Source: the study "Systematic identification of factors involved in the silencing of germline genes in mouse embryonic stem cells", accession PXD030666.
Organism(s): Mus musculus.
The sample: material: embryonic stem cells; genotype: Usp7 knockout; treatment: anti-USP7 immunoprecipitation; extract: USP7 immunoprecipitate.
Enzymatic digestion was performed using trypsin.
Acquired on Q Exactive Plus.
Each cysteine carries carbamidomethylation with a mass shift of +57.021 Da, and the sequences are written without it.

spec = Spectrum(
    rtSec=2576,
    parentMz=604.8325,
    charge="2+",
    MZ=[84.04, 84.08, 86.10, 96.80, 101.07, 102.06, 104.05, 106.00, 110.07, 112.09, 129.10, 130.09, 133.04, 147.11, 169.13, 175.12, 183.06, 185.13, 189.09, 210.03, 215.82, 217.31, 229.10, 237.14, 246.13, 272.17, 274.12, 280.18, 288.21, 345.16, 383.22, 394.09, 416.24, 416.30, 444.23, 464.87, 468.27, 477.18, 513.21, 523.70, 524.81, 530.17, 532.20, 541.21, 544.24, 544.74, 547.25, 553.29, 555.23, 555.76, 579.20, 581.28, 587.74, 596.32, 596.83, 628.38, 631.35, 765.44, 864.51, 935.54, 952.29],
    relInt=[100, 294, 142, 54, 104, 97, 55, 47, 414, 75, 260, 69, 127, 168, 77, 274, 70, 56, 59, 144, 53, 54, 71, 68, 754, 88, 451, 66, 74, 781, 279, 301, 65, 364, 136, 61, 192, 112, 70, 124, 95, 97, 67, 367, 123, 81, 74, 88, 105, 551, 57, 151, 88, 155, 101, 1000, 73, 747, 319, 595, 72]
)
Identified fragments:
ion	m/z
y1 +R	175.12
y2 +I	288.21
y3 +K	416.30
y5 +PD	628.38
y6 +H	765.44
y6++	383.22
y7 +V	864.51
y8 +A	935.54
y8++	468.27
y9++ +L	524.81
b2 +CL	274.12
b3 +A	345.16
b4 +V	444.23
b5 +H	581.28
a1	133.04
a2	246.13
a5	553.29
p-NH3++	596.32
internal-LA	185.13
internal-VH	237.14
K-NH3 immonium	84.08
L/I immonium	86.10
H immonium	110.07
R-NH3 immonium	112.09
Candidates, best first:
- CLAVHPDKIR | 0.99
PTMs: only the fixed ones; Elemental formula: C52H89N17O14S; Monoisotopic mass: 1207.6496 Da; Share of listed intensity explained: 64%; Backbone bonds with an ion: 8 of 9; Taxon: Mus musculus; Precursor neutral mass: 1207.650 Da; Order not fixed by the main ion series: P6-D7